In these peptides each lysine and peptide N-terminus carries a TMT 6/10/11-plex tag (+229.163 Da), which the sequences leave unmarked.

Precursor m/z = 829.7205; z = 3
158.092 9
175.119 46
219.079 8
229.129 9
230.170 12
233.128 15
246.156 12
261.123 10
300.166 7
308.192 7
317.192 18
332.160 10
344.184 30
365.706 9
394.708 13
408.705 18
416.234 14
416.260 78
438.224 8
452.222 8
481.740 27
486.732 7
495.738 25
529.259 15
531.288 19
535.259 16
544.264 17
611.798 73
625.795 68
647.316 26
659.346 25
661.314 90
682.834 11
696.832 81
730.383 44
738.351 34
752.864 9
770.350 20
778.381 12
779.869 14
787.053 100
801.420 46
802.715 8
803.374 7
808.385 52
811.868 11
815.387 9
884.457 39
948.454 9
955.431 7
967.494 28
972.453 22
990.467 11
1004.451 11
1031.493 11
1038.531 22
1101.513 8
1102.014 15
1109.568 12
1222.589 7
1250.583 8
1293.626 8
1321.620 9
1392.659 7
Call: ADRDESSPYAAM[Oxidation]M[Oxidation]AAQDVAAR
Reliability: very strong
Calculated monoisotopic mass: 2486.1369 Da
Mass error: +1.1 ppm
Share of listed intensity explained: 66%
Protein's organism: Plasmodium falciparum
Neutral mass: 2486.140 Da
Order taken from the database: A1-D2, R3-D4
Ions assigned: b10(2+) (661.314), b11(2+) (696.832), y4 (416.260), b9(2+) (625.795), precursor-CH4SO(3+) (808.385), y1 (175.119), y8 (801.420), y7 (730.383), y9-CH4SO (884.457), b4(2+) (344.184), b7(2+) (495.738), y6 (659.346), b7-H2O (972.453), b12(2+) (770.350), y5 (531.288), y3 (317.192), b5(2+) (408.705), b8(2+) (544.264), b8-H2O(2+) (535.259), int(PY-CO) (233.128), b2 (416.234), intact tag (230.170), y2 (246.156), y10-CH4SO (1031.493), b7 (990.467), int(PY) (261.123), int(PYA) (332.160), y1-NH3 (158.092), y2-NH3 (229.129), b10 (1321.620), y9 (948.454), b6(2+) (452.222), int(AM[Oxidation]) (219.079), a10 (1293.626), b9 (1250.583), b7-H2O(2+) (486.732), a9 (1222.589), y3-NH3 (300.166), b11 (1392.659)

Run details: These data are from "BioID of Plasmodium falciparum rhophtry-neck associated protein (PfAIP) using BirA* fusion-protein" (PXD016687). The material is from Plasmodium falciparum. Schizont-stage infected erythrocytes purified, lysed; streptavidin pull-down of biotinylated proteins, on-bead trypsin digestion, TMT6plex labelling and pooling; nanoLC C18 (HSS T3), Q Exactive Plus, positive DDA. Sample conditions: material: schizont-infected erythrocytes; genotype: PfAIP-2xFKBP-GFP with mCherry-FRB-BirA* ligase; extract: streptavidin enrichment of biotinylated proteins; method: TMT labelling, nanoLC-MS/MS Q Exactive Plus, positive DDA; mixed samples: rapalog-treated and untreated. For digestion, trypsin was used.